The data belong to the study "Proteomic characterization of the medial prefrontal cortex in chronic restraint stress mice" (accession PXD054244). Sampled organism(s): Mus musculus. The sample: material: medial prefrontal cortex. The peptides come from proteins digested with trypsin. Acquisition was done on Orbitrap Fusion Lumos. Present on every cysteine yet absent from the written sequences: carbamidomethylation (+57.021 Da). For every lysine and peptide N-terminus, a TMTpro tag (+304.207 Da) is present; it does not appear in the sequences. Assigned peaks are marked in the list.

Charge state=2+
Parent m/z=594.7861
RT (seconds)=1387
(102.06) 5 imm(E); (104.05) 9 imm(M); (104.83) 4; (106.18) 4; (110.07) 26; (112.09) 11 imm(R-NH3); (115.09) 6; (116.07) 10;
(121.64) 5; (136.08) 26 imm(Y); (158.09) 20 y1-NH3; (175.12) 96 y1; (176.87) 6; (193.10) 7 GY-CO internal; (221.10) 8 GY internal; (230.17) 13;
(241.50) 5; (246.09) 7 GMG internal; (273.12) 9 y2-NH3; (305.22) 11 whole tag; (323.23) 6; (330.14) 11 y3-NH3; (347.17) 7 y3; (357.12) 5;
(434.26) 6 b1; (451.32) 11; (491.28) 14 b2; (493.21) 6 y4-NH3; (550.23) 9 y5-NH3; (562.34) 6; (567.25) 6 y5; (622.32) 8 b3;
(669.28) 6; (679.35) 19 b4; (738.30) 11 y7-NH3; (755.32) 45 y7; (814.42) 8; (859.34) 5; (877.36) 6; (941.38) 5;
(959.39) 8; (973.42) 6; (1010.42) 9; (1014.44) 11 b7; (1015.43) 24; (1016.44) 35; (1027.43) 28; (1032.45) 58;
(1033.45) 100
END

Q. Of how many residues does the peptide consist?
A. Length: 8 residues.

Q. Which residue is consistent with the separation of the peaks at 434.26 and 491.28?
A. Between the peaks lies a gap of 57.02, matching glycine (G), for which the residue mass is 57.02.

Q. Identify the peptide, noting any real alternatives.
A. EGMGYGDR
Certainty: very strong, 98%